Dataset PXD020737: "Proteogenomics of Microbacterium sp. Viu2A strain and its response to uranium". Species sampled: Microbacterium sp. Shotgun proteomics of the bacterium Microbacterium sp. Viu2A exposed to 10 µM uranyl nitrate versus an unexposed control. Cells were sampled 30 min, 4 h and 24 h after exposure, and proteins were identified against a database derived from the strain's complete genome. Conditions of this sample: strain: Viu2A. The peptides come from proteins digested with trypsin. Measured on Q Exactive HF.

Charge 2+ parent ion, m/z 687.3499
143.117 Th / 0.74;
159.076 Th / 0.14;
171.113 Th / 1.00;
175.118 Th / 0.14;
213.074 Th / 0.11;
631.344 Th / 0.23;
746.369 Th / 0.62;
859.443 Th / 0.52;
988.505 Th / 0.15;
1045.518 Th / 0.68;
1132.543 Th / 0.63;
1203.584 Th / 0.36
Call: GLASGEIDEDIVR, very strong
Modifications: none; Theoretical neutral mass: 1372.6834 Da; Error: +1.3 ppm; Share of listed intensity explained: 98%; Precursor neutral mass: 1372.685 Da; Order not shown by the fragments: G1-L2, E9-V12
Marked peaks:
mz,ion
175.12,y1
631.34,y5
746.37,y6
859.44,y7
988.51,y8
1045.52,y9
1132.54,y10
1203.58,y11
171.11,b2
143.12,a2
159.08,internal-AS